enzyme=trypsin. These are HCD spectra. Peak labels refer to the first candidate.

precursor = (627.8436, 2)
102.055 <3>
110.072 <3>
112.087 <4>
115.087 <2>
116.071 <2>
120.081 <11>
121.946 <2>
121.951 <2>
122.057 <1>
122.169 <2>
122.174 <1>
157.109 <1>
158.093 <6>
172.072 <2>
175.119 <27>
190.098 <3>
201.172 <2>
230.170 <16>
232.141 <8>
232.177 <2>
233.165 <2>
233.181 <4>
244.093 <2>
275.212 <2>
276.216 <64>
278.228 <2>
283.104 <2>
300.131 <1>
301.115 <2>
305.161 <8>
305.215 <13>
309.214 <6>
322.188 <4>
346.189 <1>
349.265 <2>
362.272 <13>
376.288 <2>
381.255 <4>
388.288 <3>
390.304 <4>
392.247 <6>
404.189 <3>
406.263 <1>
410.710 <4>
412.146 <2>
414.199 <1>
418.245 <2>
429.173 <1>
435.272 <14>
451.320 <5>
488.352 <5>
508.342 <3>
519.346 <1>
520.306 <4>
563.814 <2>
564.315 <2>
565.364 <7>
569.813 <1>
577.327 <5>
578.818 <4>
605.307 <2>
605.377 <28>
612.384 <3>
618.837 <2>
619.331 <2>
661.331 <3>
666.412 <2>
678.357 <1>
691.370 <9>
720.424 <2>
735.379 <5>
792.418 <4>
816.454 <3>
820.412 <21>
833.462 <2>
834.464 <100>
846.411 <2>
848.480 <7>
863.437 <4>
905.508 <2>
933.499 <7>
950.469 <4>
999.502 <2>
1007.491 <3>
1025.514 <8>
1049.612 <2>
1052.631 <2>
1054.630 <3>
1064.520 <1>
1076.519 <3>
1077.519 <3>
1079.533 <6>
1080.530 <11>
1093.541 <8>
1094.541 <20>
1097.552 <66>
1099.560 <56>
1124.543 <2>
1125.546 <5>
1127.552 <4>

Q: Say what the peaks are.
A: 102.06: Imm-E; 112.09: Imm-R-NH3; 120.08: Imm-F; 157.11: y(1)-H2O; 158.09: y(1)-NH3; 175.12: y(1); 305.16: y(2)-NH3; 305.22: tag ion; 322.19: y(2); 392.25: b(1); 418.25: y(3)-NH3; 435.27: y(3); 520.31: b(2); 564.32: y(4); 577.33: b(3); 618.84: p-H2O++; 619.33: p-NH3++; 661.33: y(5)-NH3; 678.36: y(5); 691.37: b(4); 735.38: y(6); 792.42: a(5); 820.41: b(5); 846.41: y(7)-NH3; 863.44: y(7); 905.51: a(6); 933.50: b(6)

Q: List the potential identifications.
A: [TMTpro]-SQGNELFR, 99%

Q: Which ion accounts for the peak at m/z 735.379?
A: m/z 735.379 is y(6): the last 6 residues (GNELFR), charge 1+.

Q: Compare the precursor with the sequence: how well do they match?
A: Calc. m/z 627.8417, error +3.0 ppm.